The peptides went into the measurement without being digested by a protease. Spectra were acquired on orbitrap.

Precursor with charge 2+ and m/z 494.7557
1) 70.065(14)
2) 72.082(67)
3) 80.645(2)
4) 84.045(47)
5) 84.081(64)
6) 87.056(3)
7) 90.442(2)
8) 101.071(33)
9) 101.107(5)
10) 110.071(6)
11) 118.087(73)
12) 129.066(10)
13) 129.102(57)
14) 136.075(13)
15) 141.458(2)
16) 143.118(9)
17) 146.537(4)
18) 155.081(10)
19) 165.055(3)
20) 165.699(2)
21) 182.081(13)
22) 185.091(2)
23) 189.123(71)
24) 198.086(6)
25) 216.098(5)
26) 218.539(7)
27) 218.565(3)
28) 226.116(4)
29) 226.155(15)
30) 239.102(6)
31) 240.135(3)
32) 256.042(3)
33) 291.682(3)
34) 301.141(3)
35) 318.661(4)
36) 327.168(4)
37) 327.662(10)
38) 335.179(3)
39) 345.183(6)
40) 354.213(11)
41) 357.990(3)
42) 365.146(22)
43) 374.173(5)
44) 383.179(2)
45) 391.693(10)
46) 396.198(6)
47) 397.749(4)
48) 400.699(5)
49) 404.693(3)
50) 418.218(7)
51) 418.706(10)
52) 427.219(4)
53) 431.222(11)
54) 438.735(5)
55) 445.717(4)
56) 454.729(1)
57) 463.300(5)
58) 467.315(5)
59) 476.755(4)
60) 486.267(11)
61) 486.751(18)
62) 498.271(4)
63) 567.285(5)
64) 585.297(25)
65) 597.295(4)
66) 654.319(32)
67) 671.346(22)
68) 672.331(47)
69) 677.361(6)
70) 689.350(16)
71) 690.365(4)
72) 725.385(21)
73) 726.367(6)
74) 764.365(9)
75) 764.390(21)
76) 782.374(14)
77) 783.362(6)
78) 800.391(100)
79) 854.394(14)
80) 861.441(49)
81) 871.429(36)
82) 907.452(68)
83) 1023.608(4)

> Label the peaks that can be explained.
118.09 y1, 189.12 y2, 226.16 b2, 354.21 b3, 498.27 b5, 585.30 b6, 672.33 b7, 800.39 b8, 400.70 b8^2+, 871.43 b9, 567.29 b6-H2O, 654.32 b7-H2O, 327.66 b7-H2O^2+, 782.37 b8-H2O, 783.36 b8-NH3, 391.69 b8-H2O^2+, 854.39 b9-NH3, 101.11 a1, 198.09 SQ-H2O internal, 216.10 SQ internal, 70.07 imm(P), 72.08 imm(V), 84.05 imm(Q-NH3), 84.08 imm(K-NH3), 101.07 imm(Q)

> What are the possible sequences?
1. KPQGSSSQAV (almost certain)

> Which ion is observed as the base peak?
The peak at m/z 800.391 comes from b8, that is, the first 8 residues (KPQGSSSQ), charge 1+.

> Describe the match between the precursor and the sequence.
From the calculated m/z, 494.7565, an error of -1.7 ppm follows.

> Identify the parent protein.
Tetratricopeptide repeat protein 5 (TTC5, Q8N0Z6), residues 421 to 430.

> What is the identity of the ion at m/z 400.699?
m/z 400.699 is due to b8^2+, that is, the first 8 residues (KPQGSSSQ), charge 2+.